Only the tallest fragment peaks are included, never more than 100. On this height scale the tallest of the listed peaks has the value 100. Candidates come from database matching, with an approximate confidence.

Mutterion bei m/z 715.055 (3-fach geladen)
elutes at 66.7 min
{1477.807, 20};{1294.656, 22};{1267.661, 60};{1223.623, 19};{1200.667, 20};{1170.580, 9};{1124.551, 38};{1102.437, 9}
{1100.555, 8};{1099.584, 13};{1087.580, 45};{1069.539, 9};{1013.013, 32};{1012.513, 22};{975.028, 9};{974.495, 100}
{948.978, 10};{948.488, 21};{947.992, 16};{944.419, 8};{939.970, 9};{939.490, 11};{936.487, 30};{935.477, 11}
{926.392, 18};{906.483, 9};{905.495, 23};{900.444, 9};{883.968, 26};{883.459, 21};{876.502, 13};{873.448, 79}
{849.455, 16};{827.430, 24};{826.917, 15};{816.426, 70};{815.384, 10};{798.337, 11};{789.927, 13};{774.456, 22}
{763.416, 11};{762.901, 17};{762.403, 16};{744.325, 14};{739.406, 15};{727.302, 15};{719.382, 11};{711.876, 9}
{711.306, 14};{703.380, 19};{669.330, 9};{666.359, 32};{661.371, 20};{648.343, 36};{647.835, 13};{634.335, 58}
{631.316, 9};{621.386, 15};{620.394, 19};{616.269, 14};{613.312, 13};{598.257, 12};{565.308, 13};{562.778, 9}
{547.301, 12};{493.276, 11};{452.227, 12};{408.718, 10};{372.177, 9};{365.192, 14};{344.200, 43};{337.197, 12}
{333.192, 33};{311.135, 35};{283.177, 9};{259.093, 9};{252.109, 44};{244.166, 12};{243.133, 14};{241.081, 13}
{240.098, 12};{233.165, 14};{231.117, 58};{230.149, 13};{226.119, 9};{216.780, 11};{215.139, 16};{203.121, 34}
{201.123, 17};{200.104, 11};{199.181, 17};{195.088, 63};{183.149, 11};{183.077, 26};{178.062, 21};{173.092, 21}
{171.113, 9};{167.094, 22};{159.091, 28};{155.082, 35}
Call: GHGLSITPLPAGHMIGGTIWK [confident]
Formula: C98H155N27O25S
Theoretical neutral mass: 2142.1408 Da
Cleavages seen: 14 of 20
Observed mass: 2142.143 Da
Order not shown by the fragments: G1-H2, P10-A11, G12-H13, G16-T18, W20-K21
Annotation: 333.192 (y2), 661.371 (y6), 774.456 (y7), 905.495 (y8), 1099.584 (y10), 1267.661 (y12), 634.335 (y12²⁺), 1477.807 (y14), 739.406 (y14²⁺), 789.927 (y15²⁺), 975.028 (y19²⁺), 195.088 (b2), 252.109 (b3), 365.192 (b4), 452.227 (b5), 565.308 (b6), 666.359 (b7), 763.416 (b8), 876.502 (b9), 849.455 (b18²⁺), 547.301 (b6-H2O), 648.343 (b7-H2O), 167.094 (a2), 337.197 (a4), 226.119 (internal PAG), 159.091 (immonium W)
Likely interfering peptide: MVIITGPPEAQFK/2 at m/z 715.89, with 231.117 (b2), 344.200 (b3), 493.276 (y4), 816.426 (y7), 873.448 (y8), 974.495 (y9), 1087.580 (y10), 1200.667 (y11)

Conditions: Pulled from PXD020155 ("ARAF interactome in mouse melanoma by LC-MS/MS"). Sample: Mus musculus. Sample details: strain: NRAS-mutated mouse melanoma cells; material: cultured melanoma cells; medium: HAM F-12 with 10% fetal bovine serum; extract: anti-ARAF immunoprecipitation, on-bead tryptic digest. Digestion enzyme: trypsin. Run on Q Exactive HF-X, fragmented with HCD.